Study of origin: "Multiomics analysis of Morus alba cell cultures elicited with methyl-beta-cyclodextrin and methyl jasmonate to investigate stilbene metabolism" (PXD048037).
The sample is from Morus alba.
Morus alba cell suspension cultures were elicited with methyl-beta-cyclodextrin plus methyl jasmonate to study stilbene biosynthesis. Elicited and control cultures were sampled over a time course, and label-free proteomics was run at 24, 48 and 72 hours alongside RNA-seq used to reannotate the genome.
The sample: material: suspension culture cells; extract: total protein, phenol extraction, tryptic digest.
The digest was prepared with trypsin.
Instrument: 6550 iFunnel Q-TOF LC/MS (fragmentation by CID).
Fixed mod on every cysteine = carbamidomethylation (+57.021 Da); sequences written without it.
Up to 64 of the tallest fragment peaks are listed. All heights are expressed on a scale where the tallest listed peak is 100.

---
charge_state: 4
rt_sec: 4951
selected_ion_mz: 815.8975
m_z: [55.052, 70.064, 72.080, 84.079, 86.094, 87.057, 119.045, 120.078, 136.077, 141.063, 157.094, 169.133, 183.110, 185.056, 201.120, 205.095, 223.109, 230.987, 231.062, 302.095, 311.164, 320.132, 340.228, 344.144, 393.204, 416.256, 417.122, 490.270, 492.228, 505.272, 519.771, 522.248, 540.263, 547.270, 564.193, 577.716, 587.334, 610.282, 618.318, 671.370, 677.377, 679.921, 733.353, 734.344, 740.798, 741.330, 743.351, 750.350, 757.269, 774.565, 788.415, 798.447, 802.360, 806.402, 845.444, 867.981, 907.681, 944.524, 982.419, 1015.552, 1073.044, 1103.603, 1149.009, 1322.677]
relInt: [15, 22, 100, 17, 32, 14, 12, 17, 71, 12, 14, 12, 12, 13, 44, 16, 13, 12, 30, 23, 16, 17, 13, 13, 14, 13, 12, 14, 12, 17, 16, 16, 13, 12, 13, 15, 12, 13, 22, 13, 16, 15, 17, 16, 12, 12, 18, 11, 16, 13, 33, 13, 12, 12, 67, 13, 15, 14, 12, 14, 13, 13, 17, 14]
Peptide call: EVDPVVYNMLHEDPGNVSYSAVGGLSDQIR (confidence 0.90)
Mods: none | Molecular formula: C141H218N38O49S | Theoretical neutral mass: 3259.5456 Da | Precursor mass error: +4.7 ppm | Matched intensity: 40% | Bonds covered: 8 of 29 | Order not shown by the fragments: E1-D3, P4-V5, V6-S20, G24-L25, S26-D27, Q28-R30
Annotated peaks: imm V at 72.080 | imm Y at 136.077 | y8+ at 845.444 | a2+ at 201.120 | y7+ at 788.415 | imm L/I at 86.094 | y5+ at 618.318 | imm P at 70.064 | b5-H2O+ at 522.248 | y9+ at 944.524 | y10+ at 1015.552 | y3+ at 416.256 | b3+ at 344.144 | b5+ at 540.263